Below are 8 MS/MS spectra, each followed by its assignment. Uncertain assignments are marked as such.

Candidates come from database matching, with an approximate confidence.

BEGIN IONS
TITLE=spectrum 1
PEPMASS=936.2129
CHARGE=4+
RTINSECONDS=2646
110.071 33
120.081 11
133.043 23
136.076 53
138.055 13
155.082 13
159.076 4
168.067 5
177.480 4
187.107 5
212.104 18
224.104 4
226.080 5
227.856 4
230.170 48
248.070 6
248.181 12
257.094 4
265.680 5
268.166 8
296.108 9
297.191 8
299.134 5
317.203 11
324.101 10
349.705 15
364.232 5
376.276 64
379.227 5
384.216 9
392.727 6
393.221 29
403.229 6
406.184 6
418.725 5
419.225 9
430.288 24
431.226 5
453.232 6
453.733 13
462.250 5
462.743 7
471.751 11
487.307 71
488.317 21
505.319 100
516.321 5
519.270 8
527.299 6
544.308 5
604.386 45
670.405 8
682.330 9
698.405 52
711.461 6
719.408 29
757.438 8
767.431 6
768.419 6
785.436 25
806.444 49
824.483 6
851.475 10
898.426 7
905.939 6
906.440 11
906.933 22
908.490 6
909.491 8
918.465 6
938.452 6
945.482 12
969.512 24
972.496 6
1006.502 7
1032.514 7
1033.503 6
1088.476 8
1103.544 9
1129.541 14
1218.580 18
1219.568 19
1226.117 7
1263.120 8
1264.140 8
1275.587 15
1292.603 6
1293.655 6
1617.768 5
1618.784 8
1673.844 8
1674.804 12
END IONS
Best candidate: [TMT6plex]-SLGPNSC[Carbamidomethyl]SAN[Deamidated]GPGLYLIHGPNLYC[Carbamidomethyl]YSDVEK[TMT6plex] (fairly confident, 95%)
Modifications: a TMT 6/10/11-plex tag on the N-terminus, carbamidomethylation on C7, deamidation on N10, carbamidomethylation on C24 and a TMT 6/10/11-plex tag on K30
Molecular formula: C159[13C]8H255N39[15N]2O52S2
Intensity explained: 65%
Backbone bonds with an ion: 18 of 29
Explained peaks: 110.071: immonium H, 133.043: immonium C(cam), 136.076: immonium Y, 155.082: internal GP, 159.076: internal SA, 212.104: internal PN, 230.170: whole tag, 248.070: internal SC[Carbamidomethyl], 268.166: internal LGP, 296.108: internal YC[Carbamidomethyl]-CO, 299.134: internal PNS, 317.203: b1, 324.101: internal YC[Carbamidomethyl], 364.232: internal LIH, 376.276: y1, 406.184: internal HGPN, 430.288: b2, 431.226: internal PGLY, 487.307: b3, 505.319: y2, 527.299: internal YLIH, 604.386: y3, 698.405: b5, 719.408: y4, 757.438: a6, 767.431: b6-H2O, 768.419: b6-NH3, 785.436: b6, 806.444: y5, 905.939: y13²⁺, 906.440: y13²⁺ M+1, 969.512: y6, 1032.514: b8, 1103.544: b9, 1129.541: y7, 1218.580: b10, 1275.587: b11, 1292.603: y8, 1674.804: b29-H2O²⁺

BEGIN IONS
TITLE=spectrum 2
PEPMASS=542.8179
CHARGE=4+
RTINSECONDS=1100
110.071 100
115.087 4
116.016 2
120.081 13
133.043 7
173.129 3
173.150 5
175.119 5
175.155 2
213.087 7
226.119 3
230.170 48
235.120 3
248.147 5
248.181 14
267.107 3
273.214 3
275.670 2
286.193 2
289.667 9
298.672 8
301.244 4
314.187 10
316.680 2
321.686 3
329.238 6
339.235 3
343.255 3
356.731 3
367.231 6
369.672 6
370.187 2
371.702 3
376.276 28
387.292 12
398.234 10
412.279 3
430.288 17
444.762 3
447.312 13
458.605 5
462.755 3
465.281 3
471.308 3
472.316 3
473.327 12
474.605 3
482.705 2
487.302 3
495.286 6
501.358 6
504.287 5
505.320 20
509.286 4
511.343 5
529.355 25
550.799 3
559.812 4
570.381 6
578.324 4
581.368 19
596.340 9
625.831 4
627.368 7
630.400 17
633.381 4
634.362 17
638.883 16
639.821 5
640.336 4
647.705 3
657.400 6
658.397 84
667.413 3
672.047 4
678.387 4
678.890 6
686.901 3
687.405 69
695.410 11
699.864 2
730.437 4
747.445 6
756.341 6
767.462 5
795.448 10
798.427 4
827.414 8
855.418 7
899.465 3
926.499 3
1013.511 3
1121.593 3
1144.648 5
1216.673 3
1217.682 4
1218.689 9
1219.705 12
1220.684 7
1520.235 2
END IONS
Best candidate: [TMT6plex]-VTVEHPD[Carbamidomethyl]K[TMT6plex]LEEK[TMT6plex] (leaning, 70%) or anything else (doubtful, 30%)
Explained peaks: 110.071: immonium H, 230.170: whole tag, 235.120: internal HP, 267.107: internal EH, 301.244: a1, 329.238: b1, 376.276: y1, 398.234: b5²⁺, 412.279: b2-H2O, 430.288: b2, 458.605: y7³⁺, 474.605: b8³⁺, 487.302: y2-H2O, 501.358: a3, 504.287: y8³⁺, 505.320: y2, 511.343: b3-H2O, 529.355: b3, 627.368: internal PD[Carbamidomethyl]K[TMT6plex], 630.400: a4, 634.362: y3, 638.883: y6²⁺, 658.397: b4, 678.890: y7-NH3²⁺, 687.405: y7²⁺, 747.445: y4, 767.462: a5, 795.448: b5

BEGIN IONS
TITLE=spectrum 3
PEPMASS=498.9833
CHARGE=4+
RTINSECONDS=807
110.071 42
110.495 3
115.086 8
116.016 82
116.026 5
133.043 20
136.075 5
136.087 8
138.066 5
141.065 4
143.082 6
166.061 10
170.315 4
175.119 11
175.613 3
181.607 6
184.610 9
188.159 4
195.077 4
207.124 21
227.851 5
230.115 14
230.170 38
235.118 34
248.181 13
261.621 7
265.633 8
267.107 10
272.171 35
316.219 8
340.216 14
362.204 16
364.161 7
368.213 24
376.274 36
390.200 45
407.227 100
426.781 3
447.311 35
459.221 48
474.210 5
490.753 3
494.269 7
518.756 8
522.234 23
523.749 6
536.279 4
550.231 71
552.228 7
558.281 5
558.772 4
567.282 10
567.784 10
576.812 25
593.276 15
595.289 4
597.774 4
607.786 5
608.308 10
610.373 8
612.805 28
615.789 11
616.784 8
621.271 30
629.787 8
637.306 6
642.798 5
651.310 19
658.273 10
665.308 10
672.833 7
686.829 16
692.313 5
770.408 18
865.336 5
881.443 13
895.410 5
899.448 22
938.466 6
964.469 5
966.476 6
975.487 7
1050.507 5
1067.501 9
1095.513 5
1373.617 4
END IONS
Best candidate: [TMT6plex]-C[Carbamidomethyl]C[Carbamidomethyl]AAAD[Dehydrated]PHEC[Carbamidomethyl]YAK[TMT6plex] (fairly confident, 85%) or anything else (doubtful, 15%)
Modifications: a TMT 6/10/11-plex tag on the N-terminus, carbamidomethylation on C1, carbamidomethylation on C2, dehydration on D6, carbamidomethylation on C10 and a TMT 6/10/11-plex tag on K13
Molecular formula: C78[13C]8H131N21[15N]2O25S3
Intensity explained: 42%
Backbone bonds with an ion: 12 of 12
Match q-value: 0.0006
Explained peaks: 110.071: immonium H, 133.043: immonium C(cam), 136.075: immonium Y, 230.170: whole tag, 362.204: a1, 364.161: internal PHE, 376.274: y1, 390.200: b1, 447.311: y2, 518.756: y6²⁺, 522.234: a2, 550.231: b2, 558.281: y7-H2O²⁺, 558.772: y7-NH3²⁺, 567.282: y7²⁺, 567.784: y7²⁺ M+1, 593.276: a3, 610.373: y3, 615.789: y8²⁺, 621.271: b3, 642.798: y9-NH3²⁺, 651.310: y9²⁺, 686.829: y10²⁺, 692.313: b4, 770.408: y4, 881.443: y5-H2O, 899.448: y5

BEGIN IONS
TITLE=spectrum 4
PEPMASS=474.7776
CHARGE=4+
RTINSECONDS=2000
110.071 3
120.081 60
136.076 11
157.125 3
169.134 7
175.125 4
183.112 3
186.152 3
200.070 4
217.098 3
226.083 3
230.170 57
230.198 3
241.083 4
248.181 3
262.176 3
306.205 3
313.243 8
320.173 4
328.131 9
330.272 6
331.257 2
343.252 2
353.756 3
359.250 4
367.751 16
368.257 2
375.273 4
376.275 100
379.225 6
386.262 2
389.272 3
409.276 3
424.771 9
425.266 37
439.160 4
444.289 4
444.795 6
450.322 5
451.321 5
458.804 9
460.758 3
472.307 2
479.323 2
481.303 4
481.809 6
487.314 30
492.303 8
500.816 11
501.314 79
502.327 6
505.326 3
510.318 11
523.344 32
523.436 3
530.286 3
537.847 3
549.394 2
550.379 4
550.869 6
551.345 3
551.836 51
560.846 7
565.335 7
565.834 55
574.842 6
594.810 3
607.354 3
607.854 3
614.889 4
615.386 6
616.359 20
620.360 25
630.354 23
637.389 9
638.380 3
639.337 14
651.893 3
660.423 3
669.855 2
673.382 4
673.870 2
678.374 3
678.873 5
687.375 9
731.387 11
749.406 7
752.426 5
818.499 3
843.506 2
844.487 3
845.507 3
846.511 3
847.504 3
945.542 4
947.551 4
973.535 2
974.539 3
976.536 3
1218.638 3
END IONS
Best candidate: [TMT6plex]-FK[TMT6plex]DLGE[Dehydrated]ENFK[TMT6plex] (leaning, 65%) or [TMT6plex]-FK[TMT6plex]DLGEE[Dehydrated]NFK[TMT6plex] (doubtful, 25%)
Explained peaks for the first candidate: 120.081: immonium F, 230.170: whole tag, 241.083: internal E[Dehydrated]E, 262.176: y2²⁺, 359.250: y1-NH3, 367.751: b2²⁺, 376.275: y1, 425.266: b3²⁺, 481.809: b4²⁺, 501.314: b5-H2O²⁺, 510.318: b5²⁺, 523.344: y2, 565.834: b6²⁺, 620.360: y3-NH3, 630.354: b7²⁺, 637.389: y3, 678.374: b8-H2O²⁺, 678.873: b8-NH3²⁺, 687.375: b8²⁺, 749.406: y4-NH3

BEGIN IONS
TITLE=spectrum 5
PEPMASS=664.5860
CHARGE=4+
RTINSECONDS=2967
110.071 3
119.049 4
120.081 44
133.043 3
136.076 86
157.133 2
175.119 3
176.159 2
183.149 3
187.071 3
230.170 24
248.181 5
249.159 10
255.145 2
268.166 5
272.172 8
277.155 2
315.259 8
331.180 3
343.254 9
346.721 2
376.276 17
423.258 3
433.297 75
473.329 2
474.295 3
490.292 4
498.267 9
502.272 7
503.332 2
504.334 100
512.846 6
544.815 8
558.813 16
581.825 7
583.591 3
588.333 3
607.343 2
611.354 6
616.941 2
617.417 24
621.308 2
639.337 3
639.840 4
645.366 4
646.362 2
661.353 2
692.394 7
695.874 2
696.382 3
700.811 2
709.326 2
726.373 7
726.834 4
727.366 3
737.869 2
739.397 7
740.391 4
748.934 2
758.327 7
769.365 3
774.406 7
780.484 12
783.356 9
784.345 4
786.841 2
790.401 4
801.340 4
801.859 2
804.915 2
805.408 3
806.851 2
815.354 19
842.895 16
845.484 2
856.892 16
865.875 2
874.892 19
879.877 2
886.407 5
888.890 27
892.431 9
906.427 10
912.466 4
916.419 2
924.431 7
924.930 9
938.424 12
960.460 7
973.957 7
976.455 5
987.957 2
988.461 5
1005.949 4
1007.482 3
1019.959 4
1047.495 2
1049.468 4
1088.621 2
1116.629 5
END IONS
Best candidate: [TMT6plex]-IM[Oxidation]NGEADAMSLDGGFVYIAGK[TMT6plex] plus a sodium ion in place of a proton (+21.982 Da), site not determined (fairly confident, 90%)
Explained peaks: 120.081: immonium F, 136.076: immonium Y, 187.071: internal GE, 230.170: whole tag, 249.159: internal YI-CO, 277.155: internal YI, 315.259: a1, 343.254: b1, 376.276: y1, 433.297: y2, 490.292: b2, 504.334: y3, 617.417: y4, 639.337: y10²⁺, 639.840: y10²⁺ M+1, 661.353: b4, 695.874: y11²⁺, 739.397: y12²⁺, 780.484: y5, 790.401: b5, 804.915: y13²⁺, 912.466: b7-CH4SO, 976.455: b7, 1047.495: b8

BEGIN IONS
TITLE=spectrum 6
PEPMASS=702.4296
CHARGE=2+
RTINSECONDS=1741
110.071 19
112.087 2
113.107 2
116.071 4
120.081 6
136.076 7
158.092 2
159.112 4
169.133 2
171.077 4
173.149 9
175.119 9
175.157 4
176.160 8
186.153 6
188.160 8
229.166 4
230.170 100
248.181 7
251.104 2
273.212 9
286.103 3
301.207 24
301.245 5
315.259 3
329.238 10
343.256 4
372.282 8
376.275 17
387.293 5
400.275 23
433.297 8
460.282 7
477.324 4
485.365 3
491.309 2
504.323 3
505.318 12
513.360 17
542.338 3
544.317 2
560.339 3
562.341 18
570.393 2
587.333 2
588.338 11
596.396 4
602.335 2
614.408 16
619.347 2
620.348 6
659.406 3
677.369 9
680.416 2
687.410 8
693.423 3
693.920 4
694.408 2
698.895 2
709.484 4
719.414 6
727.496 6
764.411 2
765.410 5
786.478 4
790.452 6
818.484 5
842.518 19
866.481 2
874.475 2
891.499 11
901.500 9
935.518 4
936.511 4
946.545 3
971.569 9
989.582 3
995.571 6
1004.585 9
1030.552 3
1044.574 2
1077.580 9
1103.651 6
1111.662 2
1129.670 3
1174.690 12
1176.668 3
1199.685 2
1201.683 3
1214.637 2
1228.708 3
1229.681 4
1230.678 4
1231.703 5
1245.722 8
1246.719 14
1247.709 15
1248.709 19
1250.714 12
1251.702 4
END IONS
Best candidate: [TMT6plex]-AVLTIDE[Carbamidomethyl]K[TMT6plex] (leaning, 75%) or anything else (doubtful, 25%)
Explained peaks: 230.170: whole tag, 273.212: a1, 301.207: b1, 372.282: a2, 376.275: y1, 400.275: b2, 485.365: a3, 513.360: b3, 562.341: y2, 596.396: b4-H2O, 614.408: b4, 677.369: y3, 693.423: parent-H2O²⁺, 693.920: parent-NH3²⁺, 709.484: b5-H2O, 727.496: b5, 790.452: y4, 842.518: b6, 874.475: y5-NH3, 891.499: y5, 1004.585: y6, 1103.651: y7

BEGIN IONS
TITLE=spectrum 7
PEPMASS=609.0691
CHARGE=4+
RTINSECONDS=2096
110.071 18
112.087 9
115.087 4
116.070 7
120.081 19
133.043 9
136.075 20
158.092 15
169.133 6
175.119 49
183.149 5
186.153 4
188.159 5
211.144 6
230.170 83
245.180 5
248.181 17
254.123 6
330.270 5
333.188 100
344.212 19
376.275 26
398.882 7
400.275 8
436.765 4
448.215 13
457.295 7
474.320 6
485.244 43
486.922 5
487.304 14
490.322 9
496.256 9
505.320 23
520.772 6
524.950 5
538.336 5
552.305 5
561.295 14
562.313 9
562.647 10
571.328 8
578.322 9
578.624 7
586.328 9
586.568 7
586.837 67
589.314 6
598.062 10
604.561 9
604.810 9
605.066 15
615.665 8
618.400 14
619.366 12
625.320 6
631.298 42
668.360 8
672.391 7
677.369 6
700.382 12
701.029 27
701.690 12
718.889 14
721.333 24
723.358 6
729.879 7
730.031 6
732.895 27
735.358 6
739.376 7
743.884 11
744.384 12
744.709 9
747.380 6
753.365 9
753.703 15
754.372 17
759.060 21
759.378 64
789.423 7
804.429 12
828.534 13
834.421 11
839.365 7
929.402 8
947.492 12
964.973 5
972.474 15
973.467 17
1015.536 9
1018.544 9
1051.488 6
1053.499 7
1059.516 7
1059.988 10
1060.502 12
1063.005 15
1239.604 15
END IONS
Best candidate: [TMT6plex]-NLNEK[TMT6plex]DYELLC[Carbamidomethyl]LDGTR with a sodium ion in place of a proton (+21.982 Da); the site is not settled (fairly confident, 90%)
Explained peaks: 112.087: immonium R-NH3, 133.043: immonium C(cam), 136.075: immonium Y, 158.092: y1-NH3, 175.119: y1, 230.170: whole tag, 333.188: y3, 344.212: b1, 448.215: y4, 457.295: b2, 561.295: y5, 578.322: b6-NH3²⁺, 578.624: y12³⁺, 586.837: b6²⁺, 604.561: parent-H2O⁴⁺, 604.810: parent-NH3⁴⁺, 605.066: parent-NH3⁴⁺ M+1, 631.298: y10²⁺, 668.360: b7²⁺, 672.391: a4, 700.382: b4, 721.333: y6, 735.358: b8-NH3²⁺, 743.884: b8²⁺, 744.384: b8²⁺ M+1, 834.421: y7, 947.492: y8

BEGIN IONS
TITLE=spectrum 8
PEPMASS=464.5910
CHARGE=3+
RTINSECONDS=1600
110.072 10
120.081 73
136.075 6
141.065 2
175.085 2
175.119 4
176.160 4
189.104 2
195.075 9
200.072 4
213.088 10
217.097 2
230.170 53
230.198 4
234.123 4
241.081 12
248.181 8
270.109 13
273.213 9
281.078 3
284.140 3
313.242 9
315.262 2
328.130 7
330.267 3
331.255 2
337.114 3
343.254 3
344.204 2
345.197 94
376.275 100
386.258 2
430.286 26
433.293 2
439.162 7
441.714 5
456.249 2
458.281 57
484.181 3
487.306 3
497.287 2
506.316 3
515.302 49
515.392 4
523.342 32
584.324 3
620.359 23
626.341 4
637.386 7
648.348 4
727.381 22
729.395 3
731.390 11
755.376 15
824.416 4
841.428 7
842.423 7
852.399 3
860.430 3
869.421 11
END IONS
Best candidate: [TMT6plex]-DLGEE[Dehydrated]NFK[TMT6plex] (tentative, 50%) or [TMT6plex]-DLGE[Dehydrated]ENFK[TMT6plex] (tentative, 40%)
Explained peaks for the first candidate: 120.081: immonium F, 213.088: internal EE[Dehydrated]-CO, 230.170: whole tag, 241.081: internal EE[Dehydrated], 345.197: b1, 376.275: y1, 430.286: a2, 458.281: b2, 487.306: a3, 497.287: b3-H2O, 506.316: y2-NH3, 515.302: b3, 523.342: y2, 620.359: y3-NH3, 637.386: y3, 727.381: a5, 731.390: y4-NH3, 755.376: b5, 841.428: a6, 852.399: b6-NH3, 860.430: y5-NH3, 869.421: b6

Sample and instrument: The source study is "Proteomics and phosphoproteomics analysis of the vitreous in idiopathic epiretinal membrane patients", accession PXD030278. Species sampled: Homo sapiens. Recorded for this sample: material: vitreous humor. The proteins underwent trypsin digestion. Peptides were fragmented with HCD and the spectra were recorded on Orbitrap Exploris 480.